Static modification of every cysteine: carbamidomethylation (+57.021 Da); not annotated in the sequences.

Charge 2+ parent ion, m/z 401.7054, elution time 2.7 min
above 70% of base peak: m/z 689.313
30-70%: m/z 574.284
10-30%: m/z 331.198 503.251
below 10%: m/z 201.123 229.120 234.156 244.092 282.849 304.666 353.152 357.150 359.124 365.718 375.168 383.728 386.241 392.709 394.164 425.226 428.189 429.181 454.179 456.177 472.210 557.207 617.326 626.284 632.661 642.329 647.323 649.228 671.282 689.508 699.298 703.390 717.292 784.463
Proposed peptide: IDAGDPSK
Confidence: 0.98
Modified residues: none
Theoretical neutral mass: 801.3868 Da
Precursor mass error: +11.7 ppm
Cleavages seen: 4 of 7
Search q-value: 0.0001
Measured neutral mass: 801.396 Da
Order not fixed by the main ion series: G4-D5, P6-K8
Assignments:
y3: 331.198
y5: 503.251
y6: 574.284
y7: 689.313
b2: 229.120
b5: 472.210
a2: 201.123
int DAG: 244.092
int DAGD: 359.124

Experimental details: The sample under study is from Phytophthora nicotianae. Experimental condition: material: zoospore flagella membrane fraction; time: zoospore stage; medium: V8 liquid medium, then 2% water agar for 7 days, zoospores released in water; extract: membrane-enriched (Mem-PER), SDS-PAGE gel band in-gel tryptic digest. The digesting enzyme was trypsin. MS/MS acquired on timsTOF Pro.